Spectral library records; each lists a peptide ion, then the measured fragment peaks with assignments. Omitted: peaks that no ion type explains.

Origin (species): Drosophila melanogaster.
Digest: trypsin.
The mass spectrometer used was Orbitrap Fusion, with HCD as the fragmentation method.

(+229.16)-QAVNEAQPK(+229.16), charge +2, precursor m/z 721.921
(473.328) 100 (y2) | (230.170) 59 (whole tag) | (429.265) 34 (b2) | (358.228) 34 (b1) | (771.419) 33 (b5) | (970.514) 32 (b7) | (842.457) 27 (b6) | (528.333) 21 (b3) | (330.233) 18 (a1) | (642.377) 17 (b4)
(915.508) 12 (y6) | (376.276) 12 (y1) | (713.409) 11 (precursor-NH3^2) | (942.520) 10 (a7) | (672.424) 10 (y4) | (401.269) 10 (a2) | (743.424) 9 (a5) | (584.358) 8 (y3-NH3) | (1085.617) 8 (y8) | (801.466) 8 (y5)
(601.387) 6 (y3) | (1014.580) 5 (y7) | (244.092) 4 (int. NE) | (583.376) 4 (y3-H2O) | (500.339) 4 (a3)
How sure: 0.99

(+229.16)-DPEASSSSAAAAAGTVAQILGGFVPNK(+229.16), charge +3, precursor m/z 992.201
(587.371) 100 (y3) | (947.550) 21 (y7) | (376.275) 17 (y1) | (230.170) 17 (whole tag) | (1132.530) 16 (b10) | (686.440) 13 (y4) | (1203.569) 13 (b11) | (1274.601) 12 (b12) | (1060.634) 11 (y8) | (345.197) 11 (b1)
(120.081) 10 (imm. F) | (642.328) 9 (b4) | (200.103) 9 (int. AQ) | (1061.494) 9 (b9) | (729.360) 9 (b5) | (890.530) 9 (y6) | (990.456) 7 (b8) | (1345.641) 7 (b13) | (816.393) 6 (b6) | (903.423) 6 (b7)
(490.317) 6 (y2) | (972.443) 5 (b8-H2O) | (227.103) 5 (int. PE) | (571.292) 5 (b3) | (212.103) 5 (int. PN) | (1173.723) 5 (y9) | (833.508) 4 (y5)
How sure: 0.99

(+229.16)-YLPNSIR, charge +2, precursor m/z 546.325
(230.170) 100 (whole tag) | (175.119) 92 (y1) | (506.317) 89 (b2) | (393.233) 69 (b1) | (586.330) 41 (y5) | (717.413) 34 (b4) | (569.303) 29 (y5-NH3) | (699.414) 28 (y6) | (804.444) 28 (b5) | (299.134) 24 (int. PNS)
(365.238) 24 (a1) | (158.092) 23 (y1-NH3) | (212.103) 22 (int. PN) | (776.449) 14 (a5) | (478.324) 14 (a2) | (281.124) 13 (int. PNS-H2O) | (271.175) 12 (y2-NH3) | (472.252) 11 (y4-NH3) | (786.432) 10 (b5-H2O) | (112.087) 10 (imm. R-NH3)
(136.076) 9 (imm. Y) | (412.219) 9 (int. LPNS) | (288.202) 8 (y2)
How sure: 0.99

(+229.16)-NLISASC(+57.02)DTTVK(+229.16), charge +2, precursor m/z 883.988
(230.170) 100 (whole tag) | (457.297) 81 (b2) | (344.213) 69 (b1) | (376.275) 60 (y1) | (429.301) 40 (a2) | (677.438) 39 (y4) | (570.382) 39 (b3) | (1197.598) 32 (y9) | (1090.538) 32 (b8) | (657.412) 29 (b4)
(1039.531) 26 (y7) | (475.345) 21 (y2) | (1110.564) 18 (y8) | (728.449) 15 (b5) | (576.390) 14 (y3) | (1310.674) 14 (y10) | (815.479) 12 (b6) | (952.500) 11 (y6) | (659.430) 10 (y4-H2O) | (875.475) 9 (precursor-NH3^2)
(542.385) 8 (a3) | (316.218) 8 (a1) | (792.466) 8 (y5)
How sure: 0.99

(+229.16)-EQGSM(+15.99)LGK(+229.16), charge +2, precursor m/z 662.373
(630.371) 100 (precursor-CH4SO^2) | (230.170) 28 (whole tag) | (359.212) 10 (b1) | (376.275) 8 (y1) | (433.297) 7 (y2) | (901.534) 6 (y7-CH4SO) | (331.217) 6 (a1) | (603.330) 6 (a4) | (459.276) 5 (a2) | (487.271) 5 (b2)
(631.324) 4 (b4) | (546.381) 4 (y3) | (827.447) 4 (b6-CH4SO) | (629.418) 3 (y4-CH4SO) | (714.362) 3 (b5-CH4SO) | (544.293) 3 (b3) | (716.451) 2 (y5-CH4SO)
How sure: 0.99